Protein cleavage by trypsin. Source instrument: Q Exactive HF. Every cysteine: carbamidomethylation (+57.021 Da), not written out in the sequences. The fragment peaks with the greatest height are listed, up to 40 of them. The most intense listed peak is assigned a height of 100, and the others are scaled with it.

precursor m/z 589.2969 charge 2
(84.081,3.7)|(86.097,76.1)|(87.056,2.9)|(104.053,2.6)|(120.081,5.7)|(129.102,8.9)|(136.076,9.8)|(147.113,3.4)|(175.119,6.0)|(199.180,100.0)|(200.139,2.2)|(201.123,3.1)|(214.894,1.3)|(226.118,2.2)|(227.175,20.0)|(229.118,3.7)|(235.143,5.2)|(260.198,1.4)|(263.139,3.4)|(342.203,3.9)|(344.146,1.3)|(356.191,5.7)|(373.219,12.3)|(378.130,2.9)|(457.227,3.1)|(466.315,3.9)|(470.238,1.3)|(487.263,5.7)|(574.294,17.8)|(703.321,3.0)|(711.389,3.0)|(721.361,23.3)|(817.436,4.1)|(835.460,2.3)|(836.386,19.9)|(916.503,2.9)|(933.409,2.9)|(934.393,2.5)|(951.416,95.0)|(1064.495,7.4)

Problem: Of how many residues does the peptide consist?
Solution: Number of residues: 10.

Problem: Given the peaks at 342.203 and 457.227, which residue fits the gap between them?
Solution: The step is 115.024; aspartate (D) has residue mass 115.027 and matches it.

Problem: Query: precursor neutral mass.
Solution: The m/z less the proton mass (1.00728), all multiplied by 2, is 1176.579 Da.

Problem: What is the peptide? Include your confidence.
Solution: LIDDFSNPTR
Estimated confidence: 99%
Also possible: none in contention

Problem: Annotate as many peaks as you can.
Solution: 86.10 [imm L/I], 87.06 [imm N], 120.08 [imm F], 175.12 [y1], 199.18 [a2], 201.12 [int ID-CO], 227.18 [b2], 229.12 [int ID], 342.20 [b3], 344.15 [int IDD], 356.19 [y3-NH3], 373.22 [y3], 378.13 [int DDF], 457.23 [b4], 470.24 [y4-NH3], 487.26 [y4], 574.29 [y5], 721.36 [y6], 836.39 [y7], 933.41 [y8-H2O], 934.39 [y8-NH3], 951.42 [y8], 1064.50 [y9]

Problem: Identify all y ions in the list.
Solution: y1, y3, y4, y5, y6, y7, y8 and y9.

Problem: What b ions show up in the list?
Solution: b2, b3 and b4.

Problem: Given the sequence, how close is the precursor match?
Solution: m/z (calc) = 589.2960; error = +1.5 ppm.

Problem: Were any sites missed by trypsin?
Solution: None present.